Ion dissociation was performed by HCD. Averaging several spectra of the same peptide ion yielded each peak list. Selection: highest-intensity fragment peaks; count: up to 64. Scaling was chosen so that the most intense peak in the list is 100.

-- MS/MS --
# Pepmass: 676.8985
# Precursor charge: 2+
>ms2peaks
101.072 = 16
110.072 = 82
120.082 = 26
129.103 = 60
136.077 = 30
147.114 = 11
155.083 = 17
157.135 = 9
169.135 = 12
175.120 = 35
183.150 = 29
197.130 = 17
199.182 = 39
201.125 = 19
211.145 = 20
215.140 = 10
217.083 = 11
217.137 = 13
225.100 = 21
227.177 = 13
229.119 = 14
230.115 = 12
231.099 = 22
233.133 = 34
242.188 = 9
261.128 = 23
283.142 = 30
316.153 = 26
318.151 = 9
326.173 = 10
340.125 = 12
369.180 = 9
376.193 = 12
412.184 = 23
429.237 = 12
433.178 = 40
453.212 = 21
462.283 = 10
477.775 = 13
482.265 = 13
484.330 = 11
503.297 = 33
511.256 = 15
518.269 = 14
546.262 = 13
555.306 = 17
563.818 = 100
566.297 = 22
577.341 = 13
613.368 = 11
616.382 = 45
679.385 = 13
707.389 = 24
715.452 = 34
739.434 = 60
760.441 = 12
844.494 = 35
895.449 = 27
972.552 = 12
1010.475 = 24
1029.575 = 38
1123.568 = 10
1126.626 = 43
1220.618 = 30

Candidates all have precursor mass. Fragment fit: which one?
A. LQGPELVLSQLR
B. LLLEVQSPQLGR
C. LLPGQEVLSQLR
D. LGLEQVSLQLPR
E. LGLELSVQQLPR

Which one? C, LLPGQEVLSQLR. The number of matched b and y ions is 4 for A, 4 for B, 10 for C, 1 for D and 2 for E.

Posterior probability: 99%
What each peak is:
immonium Q: 101.072
y1: 175.120
a2: 199.182
b2: 227.177
int PGQ: 283.142
int PGQE: 412.184
int EVLS: 429.237
y8-H2O^2: 477.775
y4: 503.297
int PGQEV: 511.256
y10-NH3^2: 555.306
y10^2: 563.818
y5: 616.382
y6: 715.452
y7: 844.494
y8: 972.552
y9: 1029.575
y10: 1126.626